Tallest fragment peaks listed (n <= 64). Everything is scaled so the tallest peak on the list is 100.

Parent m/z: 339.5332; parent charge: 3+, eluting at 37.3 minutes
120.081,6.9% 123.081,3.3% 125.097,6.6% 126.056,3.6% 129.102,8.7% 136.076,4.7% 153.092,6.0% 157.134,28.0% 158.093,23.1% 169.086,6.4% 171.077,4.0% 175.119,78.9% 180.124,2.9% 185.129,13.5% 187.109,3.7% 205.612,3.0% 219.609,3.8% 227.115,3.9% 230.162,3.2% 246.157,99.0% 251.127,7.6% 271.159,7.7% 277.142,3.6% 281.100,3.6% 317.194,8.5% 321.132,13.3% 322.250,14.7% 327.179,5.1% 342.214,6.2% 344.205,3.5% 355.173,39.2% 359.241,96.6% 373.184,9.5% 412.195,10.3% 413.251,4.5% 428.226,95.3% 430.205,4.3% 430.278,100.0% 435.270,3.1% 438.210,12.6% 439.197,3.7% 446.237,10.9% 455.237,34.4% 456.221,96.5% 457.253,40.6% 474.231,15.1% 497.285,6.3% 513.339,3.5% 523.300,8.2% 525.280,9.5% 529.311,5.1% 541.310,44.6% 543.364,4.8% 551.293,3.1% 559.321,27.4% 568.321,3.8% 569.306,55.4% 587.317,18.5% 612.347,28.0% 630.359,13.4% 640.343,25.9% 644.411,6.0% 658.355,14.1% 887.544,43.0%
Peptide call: ESRTLAIAR (confident)
Modifications: none
Chemical formula: C42H77N15O14
Calculated monoisotopic mass: 1015.5774 Da
Mass error: +0.3 ppm
Intensity explained: 65%
Neutral mass: 1015.578 Da
Peak labels:
internal-LA-28 157.134
y1-17 158.093
y1 175.119
y3^2 180.124
internal-LA 185.129
y2 246.157
y3-17 342.214
b3-18 355.173
y3 359.241
b3 373.184
y4-17 413.251
y4 430.278
y8-18^2 435.270
a4 446.237
b4-18 456.221
b4 474.231
y5 543.364
a5 559.321
b5-18 569.306
b5 587.317
a6 630.359
b6-18 640.343
y6 644.411
b6 658.355
y8 887.544

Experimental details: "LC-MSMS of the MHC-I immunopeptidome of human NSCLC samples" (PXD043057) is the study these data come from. The sample comes from Homo sapiens. Experimental condition: material: lung tumor tissue; clinical group: non-small cell lung carcinoma; extract: MHC class I immunoprecipitation (W6/32), eluted peptides. The peptides went into the measurement without being digested by a protease. Instrument for these spectra: orbitrap.